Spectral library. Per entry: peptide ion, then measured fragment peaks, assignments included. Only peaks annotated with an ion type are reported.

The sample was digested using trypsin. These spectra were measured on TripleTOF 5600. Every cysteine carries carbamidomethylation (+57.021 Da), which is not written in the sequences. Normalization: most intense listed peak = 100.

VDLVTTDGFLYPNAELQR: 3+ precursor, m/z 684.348
120.0811|6 Imm-F
136.0752|43 Imm-Y
175.1198|9 y1
201.1241|6 internal VT
212.1008|9 internal PN
215.1024|5 b2
283.1389|11 internal PNA
286.1454|5 y2-NH3
303.1793|6 y2
315.1321|5 internal NAE
328.1844|29 b3
375.1644|5 internal YPN
399.2596|6 a4
416.2577|15 y3
427.2580|9 b4
429.2293|6 internal DLVT
510.2899|6 b5-H2O
545.3046|13 y4
616.3414|16 y5
713.3613|10 y6-NH3
730.3857|28 y6
810.4106|13 y7-NH3
827.4354|100 y7
920.4603|6 a9
930.4361|9 b9-H2O
948.4833|26 b9
990.4967|22 y8
1043.5411|6 b10-H2O
1061.5494|45 b10
1103.5771|15 y9
1206.5975|8 b11-H2O
1224.6289|26 b11
1723.8865|5 y15
Confidence in the match: 90%

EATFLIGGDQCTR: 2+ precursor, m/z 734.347
249.1242|3 internal TF
284.1221|4 b3-H2O
302.1338|6 b3
362.2097|4 internal TFL
431.1891|7 b4-H2O
436.1966|3 y3
449.2156|2 b4
534.2893|6 a5
544.2788|9 b5-H2O
562.2840|9 b5
564.2604|11 y4
634.3268|3 y11^2+
657.3494|6 b6-H2O
675.3669|11 b6
679.2722|2 y5
714.3854|3 b7-H2O
732.3954|4 b7
736.3085|14 y6
776.2873|2 y7-NH3
793.3195|53 y7
906.4225|22 y8
907.4395|3 y8 isotope
1019.4980|15 y9
1166.5406|5 y10
1267.6383|3 y11
1467.6877|100 p
Confidence in the match: 99%

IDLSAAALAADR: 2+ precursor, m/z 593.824
175.1187|30 y1
201.1230|16 a2
214.1154|6 internal AAA
229.1178|52 b2
254.1514|13 internal LSA-H2O
256.1683|11 internal AAL
258.1105|8 internal AAD
272.1635|7 internal LSA
273.1176|9 y2-NH3
290.1458|8 y2
298.1370|16 internal DLS-H2O
301.1457|7 internal SAAA
316.1539|12 internal DLS
327.1988|6 internal AAAL
342.2025|13 b3
344.1502|8 y3-NH3
361.1857|26 y3
371.1988|8 y8-NH3^2+
387.1869|9 internal DLSA
401.2418|6 a4
411.2265|13 b4-H2O
429.2327|9 b4
432.2169|43 y4
472.2790|10 a5
479.7625|6 y10^2+
500.2714|12 b5
545.2974|62 y5
571.3076|12 b6
616.3472|70 y6
624.3389|7 b7-H2O
642.3513|14 b7
687.3743|100 y7
688.3875|8 y7 isotope
755.4323|12 b8
758.4171|62 y8
826.4651|15 b9
845.4378|87 y9
958.5313|69 y10
1073.5508|11 y11
Confidence in the match: 99%